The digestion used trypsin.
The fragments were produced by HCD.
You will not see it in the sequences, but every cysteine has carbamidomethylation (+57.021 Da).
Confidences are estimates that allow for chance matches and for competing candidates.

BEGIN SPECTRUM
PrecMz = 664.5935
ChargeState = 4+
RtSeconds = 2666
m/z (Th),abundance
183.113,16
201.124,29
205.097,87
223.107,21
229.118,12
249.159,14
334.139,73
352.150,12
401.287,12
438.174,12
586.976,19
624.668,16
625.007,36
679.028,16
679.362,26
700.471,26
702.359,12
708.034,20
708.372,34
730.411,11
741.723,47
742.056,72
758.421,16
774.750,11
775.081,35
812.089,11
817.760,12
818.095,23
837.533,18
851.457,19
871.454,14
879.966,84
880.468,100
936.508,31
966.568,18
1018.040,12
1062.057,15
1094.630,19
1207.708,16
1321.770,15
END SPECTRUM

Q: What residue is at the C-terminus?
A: R = arginine.

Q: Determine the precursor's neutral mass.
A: The neutral mass is 2654.345 Da, from (m/z − 1.00728) × 4.

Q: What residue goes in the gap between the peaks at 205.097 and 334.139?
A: For a gap of 129.042, the match is glutamate (E), with residue mass 129.043.

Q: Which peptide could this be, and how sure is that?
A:
#1 GFEVTSYIGGEGHNLQEHSVILIR 99%

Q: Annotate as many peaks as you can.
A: 401.287: y3+, 700.471: y6+, 837.533: y7+, 966.568: y8+, 1094.630: y9+, 1207.708: y10+, 1321.770: y11+, 758.421: y13++, 851.457: y15++, 879.966: y16++, 586.976: y16+++, 936.508: y17++, 624.668: y17+++, 1018.040: y18++, 679.028: y18+++, 708.034: y19+++, 741.723: y20+++, 774.750: y21+++, 817.760: y22+++, 205.097: b2+, 334.139: b3+, 871.454: y16-NH3++, 183.113: VT-H2O internal, 201.124: VT internal, 229.118: EV internal, 352.150: TSY internal, 438.174: EGHN internal, 679.362: y18+++ isotope, 708.372: y19+++ isotope, 742.056: y20+++ isotope, 818.095: y22+++ isotope, 880.468: y16++ isotope

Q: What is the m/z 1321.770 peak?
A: m/z 1321.770: y11+, the last 11 residues (NLQEHSVILIR), charge 1+.